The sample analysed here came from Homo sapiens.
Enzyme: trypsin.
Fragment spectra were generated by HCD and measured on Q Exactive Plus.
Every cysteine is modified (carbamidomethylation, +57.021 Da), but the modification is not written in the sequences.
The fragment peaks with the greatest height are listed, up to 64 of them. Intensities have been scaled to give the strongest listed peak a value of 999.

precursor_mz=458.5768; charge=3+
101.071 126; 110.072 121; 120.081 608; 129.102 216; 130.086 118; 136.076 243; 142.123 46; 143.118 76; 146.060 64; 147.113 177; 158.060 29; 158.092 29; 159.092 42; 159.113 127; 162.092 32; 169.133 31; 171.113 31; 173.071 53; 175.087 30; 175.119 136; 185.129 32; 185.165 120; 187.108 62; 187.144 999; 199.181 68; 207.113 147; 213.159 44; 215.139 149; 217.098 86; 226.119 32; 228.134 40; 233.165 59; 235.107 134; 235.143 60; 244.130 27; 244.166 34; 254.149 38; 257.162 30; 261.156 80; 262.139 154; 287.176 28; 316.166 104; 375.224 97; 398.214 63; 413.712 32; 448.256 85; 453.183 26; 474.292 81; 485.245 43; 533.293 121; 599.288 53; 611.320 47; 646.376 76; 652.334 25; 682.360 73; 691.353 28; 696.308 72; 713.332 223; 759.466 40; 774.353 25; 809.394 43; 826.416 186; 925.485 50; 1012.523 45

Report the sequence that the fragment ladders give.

The precursor m/z of 458.5768 at charge 3+ translates to a neutral mass of 1372.709 Da.

In the y series, reading runs from the C-terminus and begins at water plus a proton (19.018):
y1 147.113: +128.095 = K
y2 261.156: +114.043 = N
y3 398.214: +137.058 = H
y4 485.245: +87.031 = S
y5 599.288: +114.043 = N
y6 713.332: +114.044 = N
y7 826.416: +113.084 = L/I
y8 925.485: +99.069 = V
y9 1012.523: +87.038 = S
Subtracting the last y ion from MH+: 361.19 = a gap, not read here

Partial sequence: <361.19>SVLNNSHNK. L is written for L/I.

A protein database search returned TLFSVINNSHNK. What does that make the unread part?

361.19 Da is TLF, whose residues add up to 361.200.
Peptide mass: 1372.710 Da (calculated).

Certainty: very high, 99%
Annotated peaks: y1 at 147.11; y2 at 261.16; y3 at 398.21; y4 at 485.25; y5 at 599.29; y6 at 713.33; y7 at 826.42; y7++ at 413.71; y8 at 925.49; y9 at 1012.52; b2 at 215.14; y1-H2O at 129.10; y1-NH3 at 130.09; y2-NH3 at 244.13; y6-NH3 at 696.31; y7-NH3 at 809.39; a2 at 187.14; int(SV-CO) at 159.11; int(VI-CO) at 185.17; int(SV) at 187.11; int(FS-CO) at 207.11; int(VI) at 213.16; int(FS-H2O) at 217.10; int(IN) at 228.13; int(FS) at 235.11; int(NNSH) at 453.18; Imm-H at 110.07; Imm-F at 120.08